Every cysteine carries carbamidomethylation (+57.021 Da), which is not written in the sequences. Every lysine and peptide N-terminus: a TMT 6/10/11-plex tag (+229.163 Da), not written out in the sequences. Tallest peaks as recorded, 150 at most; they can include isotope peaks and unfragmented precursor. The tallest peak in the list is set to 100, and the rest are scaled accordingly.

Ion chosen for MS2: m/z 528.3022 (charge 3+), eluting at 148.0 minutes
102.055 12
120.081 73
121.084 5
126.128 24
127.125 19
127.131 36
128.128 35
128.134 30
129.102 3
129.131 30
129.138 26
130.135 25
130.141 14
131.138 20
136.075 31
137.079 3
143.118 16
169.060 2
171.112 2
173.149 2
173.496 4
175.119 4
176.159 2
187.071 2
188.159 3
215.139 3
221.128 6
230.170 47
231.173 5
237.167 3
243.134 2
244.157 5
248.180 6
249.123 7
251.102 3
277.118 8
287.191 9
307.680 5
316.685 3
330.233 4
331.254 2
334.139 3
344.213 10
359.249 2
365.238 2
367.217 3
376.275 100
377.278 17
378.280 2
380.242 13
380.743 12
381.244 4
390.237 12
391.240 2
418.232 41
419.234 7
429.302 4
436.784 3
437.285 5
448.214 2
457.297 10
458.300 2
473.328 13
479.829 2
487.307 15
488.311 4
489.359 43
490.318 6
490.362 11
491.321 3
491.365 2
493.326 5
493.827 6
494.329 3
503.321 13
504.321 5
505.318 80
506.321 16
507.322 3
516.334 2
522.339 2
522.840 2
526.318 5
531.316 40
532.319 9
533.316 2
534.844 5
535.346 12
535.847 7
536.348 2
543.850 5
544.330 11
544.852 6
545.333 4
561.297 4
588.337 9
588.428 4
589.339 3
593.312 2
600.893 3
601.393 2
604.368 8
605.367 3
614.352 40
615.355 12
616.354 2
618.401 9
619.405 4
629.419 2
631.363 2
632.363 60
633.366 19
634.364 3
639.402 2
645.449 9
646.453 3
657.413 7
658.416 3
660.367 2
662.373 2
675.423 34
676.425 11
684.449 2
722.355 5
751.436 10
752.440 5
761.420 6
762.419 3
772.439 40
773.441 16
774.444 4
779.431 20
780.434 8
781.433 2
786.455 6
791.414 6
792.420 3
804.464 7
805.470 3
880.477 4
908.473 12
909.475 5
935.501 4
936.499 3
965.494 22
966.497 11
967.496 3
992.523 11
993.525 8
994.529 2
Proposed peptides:
  GMITFEGLEK (0.99)
Formula: C66[13C]8H121N13[15N]2O20S; Calculated mass: 1581.8842 Da; Share of listed intensity explained: 72%; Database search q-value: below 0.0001; Species: Sus scrofa; Stretches of unproven order: none
Matched peaks:
mz,ion
376.275,y(1)
505.318,y(2)
618.401,y(3)
675.423,y(4)
804.464,y(5)
287.191,b(1)
418.232,b(2)
531.316,b(3)
632.363,b(4)
779.431,b(5)
908.473,b(6)
965.494,b(7)
359.249,y(1)-NH3
487.307,y(2)-H2O
244.157,y(2)-H2O^2+
657.413,y(4)-H2O
786.455,y(5)-H2O
614.352,b(4)-H2O
761.420,b(5)-H2O
390.237,a(2)
503.321,a(3)
604.368,a(4)
751.436,a(5)
880.477,a(6)
143.118,int(GL-CO)
169.060,int(EG-H2O)
171.112,int(GL)
187.071,int(EG)
215.139,int(IT)
221.128,int(TF-CO)
243.134,int(LE)
249.123,int(TF)
277.118,int(FE)
334.139,int(FEG)
102.055,imm E
120.081,imm F
230.170,tag ion
126.128,tag reporter
127.125,tag reporter
127.131,tag reporter
128.128,tag reporter
128.134,tag reporter
129.131,tag reporter
129.138,tag reporter
130.135,tag reporter
130.141,tag reporter
131.138,tag reporter
121.084,imm F iso1
231.173,tag ion iso1
377.278,y(1) iso1
378.280,y(1) iso2
391.240,a(2) iso1
419.234,b(2) iso1
488.311,y(2)-H2O iso1
504.321,a(3) iso1
506.321,y(2) iso1
507.322,y(2) iso2
532.319,b(3) iso1
605.367,a(4) iso1
615.355,b(4)-H2O iso1
616.354,b(4)-H2O iso2
619.405,y(3) iso1
633.366,b(4) iso1
634.364,b(4) iso2
658.416,y(4)-H2O iso1
676.425,y(4) iso1
752.440,a(5) iso1
762.419,b(5)-H2O iso1
780.434,b(5) iso1
781.433,b(5) iso2
805.470,y(5) iso1
909.475,b(6) iso1
966.497,b(7) iso1
967.496,b(7) iso2
Another precursor seems to contribute: NLSLDYGVLK/3 at m/z 527.32, with b(2) 457.297, y(2) 489.359, b(3) 544.330, y(3) 588.428, y(4) 645.449, b(5) 772.439, b(6) 935.501, b(7) 992.523

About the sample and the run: Source species: Sus scrofa domesticus. Sample conditions: strain: Large White; material: myocardial tissue. Digestion of the proteins employed trypsin. Fragment spectra were generated by HCD and measured on Orbitrap Fusion.